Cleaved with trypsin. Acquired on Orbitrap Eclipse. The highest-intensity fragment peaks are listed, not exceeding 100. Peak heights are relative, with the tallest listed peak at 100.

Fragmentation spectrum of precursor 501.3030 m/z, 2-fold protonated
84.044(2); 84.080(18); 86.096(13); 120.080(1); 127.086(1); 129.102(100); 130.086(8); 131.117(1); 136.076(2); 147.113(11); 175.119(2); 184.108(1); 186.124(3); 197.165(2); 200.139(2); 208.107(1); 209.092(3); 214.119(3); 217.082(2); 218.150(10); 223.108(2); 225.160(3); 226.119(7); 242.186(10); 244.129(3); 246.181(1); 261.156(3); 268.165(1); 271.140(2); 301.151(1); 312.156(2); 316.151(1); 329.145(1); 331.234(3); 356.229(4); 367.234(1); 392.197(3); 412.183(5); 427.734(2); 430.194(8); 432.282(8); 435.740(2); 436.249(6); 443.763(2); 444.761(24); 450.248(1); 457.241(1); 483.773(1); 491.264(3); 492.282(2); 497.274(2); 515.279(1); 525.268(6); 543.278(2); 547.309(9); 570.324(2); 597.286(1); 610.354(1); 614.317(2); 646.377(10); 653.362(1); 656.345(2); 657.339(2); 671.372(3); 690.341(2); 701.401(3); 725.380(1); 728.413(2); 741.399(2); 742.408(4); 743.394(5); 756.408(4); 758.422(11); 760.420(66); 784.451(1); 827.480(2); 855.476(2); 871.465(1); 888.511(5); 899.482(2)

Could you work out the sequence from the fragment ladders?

Precursor neutral mass is 1000.591 Da (m/z 501.3030, charge state 2+).

y series, C-terminal residue first, counted from water plus a proton (19.018):
y1 147.113: +128.095 = K
y2 218.150: +71.037 = A
y3 331.234: +113.084 = L/I
y4 432.282: +101.048 = T
y5 547.309: +115.027 = D
y6 646.377: +99.068 = V
y7 760.420: +114.043 = N
y8 888.511: +128.091 = K
Taking the last y ion from MH+ leaves 113.09 = L/I

b series, read from the N-terminus, starting from a proton (1.007):
b2 242.186: +241.179 = a gap (could be K + L/I, in either order)
b3 356.229: +114.043 = N
b5 570.324: +214.095 = a gap (could be D + V, in either order)
b6 671.372: +101.048 = T
b7 784.451: +113.079 = L/I
MH+ - H2O - last b ion: 199.14 = a gap (could be A + K, in either order)

Matched peptide: LKNVDTIAK. Calculated mass: 1000.592 Da. The mass differences alone cannot distinguish L from I.

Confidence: 99%
Labelled peaks: y1 = 147.11, y2 = 218.15, y3 = 331.23, y4 = 432.28, y5 = 547.31, y6 = 646.38, y7 = 760.42, y8 = 888.51, y8++ = 444.76, b2 = 242.19, b3 = 356.23, b5 = 570.32, b6 = 671.37, b7 = 784.45, y1-H2O = 129.10, y1-NH3 = 130.09, y2-H2O = 200.14, y7-H2O = 742.41, y7-NH3 = 743.39, y8-NH3++ = 436.25, b2-NH3 = 225.16, b6-H2O = 653.36, NV-CO internal = 186.12, NV internal = 214.12, DT internal = 217.08, VDT internal = 316.15, NVD internal = 329.15, NVDT internal = 430.19, KNVD internal = 457.24, K-NH3 immonium = 84.08, L/I immonium = 86.10